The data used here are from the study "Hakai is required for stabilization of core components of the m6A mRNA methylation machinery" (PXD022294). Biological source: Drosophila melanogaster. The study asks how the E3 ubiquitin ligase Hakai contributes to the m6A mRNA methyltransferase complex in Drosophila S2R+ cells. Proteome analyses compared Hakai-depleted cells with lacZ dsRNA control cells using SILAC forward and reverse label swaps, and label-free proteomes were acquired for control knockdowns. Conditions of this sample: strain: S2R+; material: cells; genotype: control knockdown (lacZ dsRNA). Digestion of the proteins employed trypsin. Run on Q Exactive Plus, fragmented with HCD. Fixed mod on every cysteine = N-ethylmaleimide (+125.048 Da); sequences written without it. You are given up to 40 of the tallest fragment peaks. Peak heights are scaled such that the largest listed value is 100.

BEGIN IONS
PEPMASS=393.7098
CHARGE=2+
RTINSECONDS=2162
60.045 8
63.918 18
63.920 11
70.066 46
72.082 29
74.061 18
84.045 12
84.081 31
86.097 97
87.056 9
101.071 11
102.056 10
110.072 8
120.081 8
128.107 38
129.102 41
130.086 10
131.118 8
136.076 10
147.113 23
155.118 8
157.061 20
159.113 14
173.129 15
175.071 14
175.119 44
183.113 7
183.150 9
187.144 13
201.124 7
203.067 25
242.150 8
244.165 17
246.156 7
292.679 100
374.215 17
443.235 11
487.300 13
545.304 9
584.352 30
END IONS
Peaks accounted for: 175.119 y1 +R | 246.156 y2 +A | 374.215 y3 +Q | 487.300 y4 +L | 584.352 y5 +P | 292.679 y5++ | 203.067 b2 +SD | 60.045 a1 | 175.071 a2 | 242.150 int. LQ | 70.066 immonium P | 84.045 immonium Q-NH3 | 86.097 immonium L/I | 101.071 immonium Q
Ranked matches: {"SDPLQAR": "99%"}
PTMs: none; Precursor error: +2.4 ppm; Share of listed intensity explained: 52%; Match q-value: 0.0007; Precursor neutral mass: 785.405 Da; Order not fixed by the main ion series: S1-D2